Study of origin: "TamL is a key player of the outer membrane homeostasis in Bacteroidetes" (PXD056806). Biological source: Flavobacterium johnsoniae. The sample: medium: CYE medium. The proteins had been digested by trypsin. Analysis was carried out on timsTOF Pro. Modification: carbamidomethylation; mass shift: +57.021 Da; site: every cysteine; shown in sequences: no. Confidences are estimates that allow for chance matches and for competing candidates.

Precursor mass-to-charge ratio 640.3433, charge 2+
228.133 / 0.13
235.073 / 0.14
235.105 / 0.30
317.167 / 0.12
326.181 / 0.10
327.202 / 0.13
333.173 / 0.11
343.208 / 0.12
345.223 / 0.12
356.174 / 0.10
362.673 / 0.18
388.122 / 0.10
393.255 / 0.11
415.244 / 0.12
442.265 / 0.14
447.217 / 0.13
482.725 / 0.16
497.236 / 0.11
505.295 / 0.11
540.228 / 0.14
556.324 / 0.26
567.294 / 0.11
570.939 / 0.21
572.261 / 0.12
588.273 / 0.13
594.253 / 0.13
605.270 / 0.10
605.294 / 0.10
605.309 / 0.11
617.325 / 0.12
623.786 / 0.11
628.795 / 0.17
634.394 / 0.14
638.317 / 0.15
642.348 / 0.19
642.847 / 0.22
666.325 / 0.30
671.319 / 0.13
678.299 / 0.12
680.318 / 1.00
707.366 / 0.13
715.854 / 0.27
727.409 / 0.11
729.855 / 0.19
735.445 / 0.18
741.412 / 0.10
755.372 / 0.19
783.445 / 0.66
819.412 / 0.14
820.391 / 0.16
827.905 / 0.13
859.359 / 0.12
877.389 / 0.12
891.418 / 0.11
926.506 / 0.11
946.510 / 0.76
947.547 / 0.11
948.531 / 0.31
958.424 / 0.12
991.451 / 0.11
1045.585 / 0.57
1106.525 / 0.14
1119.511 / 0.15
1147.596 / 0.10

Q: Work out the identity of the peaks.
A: 235.105 -> b2; 326.181 -> y3-NH3; 327.202 -> internal LNV; 343.208 -> y3; 497.236 -> b4; 556.324 -> y5; 594.253 -> b5-NH3; 783.445 -> y7; 820.391 -> b7-H2O; 946.510 -> y8; 1045.585 -> y9

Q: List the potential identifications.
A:
1) SFVYNLNVPAR, 99%